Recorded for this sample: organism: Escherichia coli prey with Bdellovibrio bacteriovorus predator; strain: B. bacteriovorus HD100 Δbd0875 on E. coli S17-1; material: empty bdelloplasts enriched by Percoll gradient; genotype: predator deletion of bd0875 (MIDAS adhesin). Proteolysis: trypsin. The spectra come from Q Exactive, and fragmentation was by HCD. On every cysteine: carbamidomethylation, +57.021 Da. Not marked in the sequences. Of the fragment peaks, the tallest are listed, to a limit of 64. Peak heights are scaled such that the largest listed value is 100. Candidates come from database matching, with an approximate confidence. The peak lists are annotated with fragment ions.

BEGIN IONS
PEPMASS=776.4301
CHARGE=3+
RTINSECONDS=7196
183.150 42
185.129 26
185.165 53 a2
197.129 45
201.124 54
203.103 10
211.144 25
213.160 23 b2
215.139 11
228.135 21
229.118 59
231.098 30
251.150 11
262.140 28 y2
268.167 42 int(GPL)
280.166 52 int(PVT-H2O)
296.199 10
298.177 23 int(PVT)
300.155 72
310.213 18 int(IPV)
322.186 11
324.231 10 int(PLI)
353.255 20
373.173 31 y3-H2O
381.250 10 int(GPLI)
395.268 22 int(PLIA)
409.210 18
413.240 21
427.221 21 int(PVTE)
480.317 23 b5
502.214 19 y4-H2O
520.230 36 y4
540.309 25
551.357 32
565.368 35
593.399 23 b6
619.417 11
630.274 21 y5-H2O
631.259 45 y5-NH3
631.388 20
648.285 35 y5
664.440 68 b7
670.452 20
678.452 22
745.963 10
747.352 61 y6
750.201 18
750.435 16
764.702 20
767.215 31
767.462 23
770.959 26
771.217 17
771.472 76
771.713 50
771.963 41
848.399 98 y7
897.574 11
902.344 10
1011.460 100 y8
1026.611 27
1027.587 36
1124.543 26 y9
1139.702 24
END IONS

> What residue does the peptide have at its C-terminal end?
Lysine, written K.

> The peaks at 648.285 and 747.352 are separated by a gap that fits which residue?
Subtraction gives 99.067, which matches the residue mass of valine (V) (99.068).

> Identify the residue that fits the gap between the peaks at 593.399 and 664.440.
The peaks are 71.041 apart, matching alanine (A) with residue mass 71.037.

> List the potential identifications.
LVGPLIAIPVTELYTVQEEDK, 99%

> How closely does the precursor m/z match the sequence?
The expected m/z is 776.4297, making the error +0.6 ppm.